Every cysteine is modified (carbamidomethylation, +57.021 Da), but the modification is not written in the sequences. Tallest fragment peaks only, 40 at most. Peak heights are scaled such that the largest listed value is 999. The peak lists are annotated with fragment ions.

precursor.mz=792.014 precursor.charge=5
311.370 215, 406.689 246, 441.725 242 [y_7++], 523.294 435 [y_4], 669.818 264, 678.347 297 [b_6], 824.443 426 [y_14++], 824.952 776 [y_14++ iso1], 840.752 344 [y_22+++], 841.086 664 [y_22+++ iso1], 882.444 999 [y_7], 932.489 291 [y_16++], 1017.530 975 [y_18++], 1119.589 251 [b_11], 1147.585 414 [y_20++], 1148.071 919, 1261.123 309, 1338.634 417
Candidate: IDKYSAILGSAIGFPEMEGLTDTRPLANLPFDGKYR, probability 0.90
Modifications: none; Monoisotopic mass: 3955.0190 Da; Backbone bonds with an ion: 9 of 35; Protein match: Glucose-1-phosphate adenylyltransferase subunit GlgD (glgD, A0AAX1K3I5); Location: 3-38; Species: Streptococcus mutans; Precursor neutral mass: 3955.034 Da; Order not shown by the fragments: I1-A6, I7-A11, I12-F14, P15-E16, M17-E18, G19-L20, T21-D22, T23-L29, P30-D32, G33-R36

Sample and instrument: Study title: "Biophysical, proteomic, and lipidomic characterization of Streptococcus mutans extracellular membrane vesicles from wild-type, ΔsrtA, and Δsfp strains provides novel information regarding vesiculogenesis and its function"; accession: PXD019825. The sample is from Streptococcus mutans serotype C. The sample: material: cytoplasmic membrane; medium: Terleckyj defined medium; genotype: srtA deletion. The digestion used trypsin. Spectrometer: Q Exactive HF.